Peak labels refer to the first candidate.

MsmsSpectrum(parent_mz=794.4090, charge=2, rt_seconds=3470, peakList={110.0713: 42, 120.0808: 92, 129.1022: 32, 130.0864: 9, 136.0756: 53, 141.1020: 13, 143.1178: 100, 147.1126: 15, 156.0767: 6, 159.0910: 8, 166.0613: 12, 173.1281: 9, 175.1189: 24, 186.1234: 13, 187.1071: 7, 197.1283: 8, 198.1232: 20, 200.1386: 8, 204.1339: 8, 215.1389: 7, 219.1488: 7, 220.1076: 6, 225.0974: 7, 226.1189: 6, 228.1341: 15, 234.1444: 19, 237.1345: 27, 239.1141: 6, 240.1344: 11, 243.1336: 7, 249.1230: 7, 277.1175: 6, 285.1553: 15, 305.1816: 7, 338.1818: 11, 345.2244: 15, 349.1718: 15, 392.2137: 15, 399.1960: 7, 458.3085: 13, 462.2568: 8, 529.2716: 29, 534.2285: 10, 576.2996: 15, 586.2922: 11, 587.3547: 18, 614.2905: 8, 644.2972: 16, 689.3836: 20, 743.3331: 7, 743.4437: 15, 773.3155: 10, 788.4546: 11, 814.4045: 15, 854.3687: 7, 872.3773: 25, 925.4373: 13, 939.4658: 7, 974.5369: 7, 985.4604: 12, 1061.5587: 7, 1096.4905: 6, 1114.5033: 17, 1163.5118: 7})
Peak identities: y(1) +K at 147.1126; y(2) +S at 234.1444; y(3) +D at 349.1718; y(4) +I at 462.2568; y(5) +N at 576.2996; y(6) +L at 689.3836; y(7) +V at 788.4546; y(8) +W at 974.5369; y(9) +S at 1061.5587; b(2) +(+57.02)-LN at 285.1553; b(3) +N at 399.1960; b(5) +QS at 614.2905; y(1)-H2O at 129.1022; y(1)-NH3 at 130.0864; a(1) at 143.1178; a(5) at 586.2922; imm W at 159.0910
Best match: (+57.02)-LNNQSWVLNIDSK
Probability: 70%
Other possibilities: none close
Precursor neutral mass: 1586.803 Da

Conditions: Species of origin: Escherichia coli. Peptides were produced with trypsin as the protease. How were the spectra acquired? On Q Exactive, using HCD.